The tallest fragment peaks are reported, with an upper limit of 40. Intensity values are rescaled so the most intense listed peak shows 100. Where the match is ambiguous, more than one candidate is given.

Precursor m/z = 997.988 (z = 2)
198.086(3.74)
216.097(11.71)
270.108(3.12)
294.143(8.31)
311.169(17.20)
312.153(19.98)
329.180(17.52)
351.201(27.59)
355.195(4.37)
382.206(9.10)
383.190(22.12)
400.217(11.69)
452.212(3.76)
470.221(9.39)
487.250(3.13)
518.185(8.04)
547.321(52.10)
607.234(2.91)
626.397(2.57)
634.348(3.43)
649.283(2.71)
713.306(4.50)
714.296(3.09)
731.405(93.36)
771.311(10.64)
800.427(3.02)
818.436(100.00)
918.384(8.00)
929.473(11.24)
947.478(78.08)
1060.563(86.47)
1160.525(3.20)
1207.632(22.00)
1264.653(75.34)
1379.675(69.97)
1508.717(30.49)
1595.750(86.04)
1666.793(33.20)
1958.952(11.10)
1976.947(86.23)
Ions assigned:
198.086  b2-H2O
216.097  b2
311.169  b3-H2O
312.153  b3-NH3
329.180  b3
351.201  y3
382.206  b4-H2O
383.190  b4-NH3
400.217  b4
470.221  b5-NH3
487.250  b5
547.321  y5
634.348  y6
713.306  b7-H2O
714.296  b7-NH3
731.405  y7
771.311  b8-NH3
800.427  y8-H2O
818.436  y8
918.384  b9-NH3
929.473  y9-H2O
947.478  y9
1060.563  y10
1207.632  y11
1264.653  y12
1379.675  y13
1508.717  y14
1595.750  y15
1666.793  y16
Likeliest peptide: QSLASEDGFIESPSPVGFK (very strong, 99%)
Modifications: none
Elemental formula: C89H135N21O31
Theoretical neutral mass: 1993.9633 Da
Share of listed intensity explained: 87%
Bond coverage: 14 of 18
Residues whose order the peaks leave open: Q1-S2, P15-V16, G17-K19

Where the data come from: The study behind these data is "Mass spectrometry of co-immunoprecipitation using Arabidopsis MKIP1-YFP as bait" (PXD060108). Origin (species): Arabidopsis thaliana. Sample conditions: strain: Col-0; extract: anti-YFP co-immunoprecipitate. Protease: trypsin. Instrument of acquisition: Q Exactive. Where isotope peaks gave a fragment's charge, it was converted to its singly charged m/z.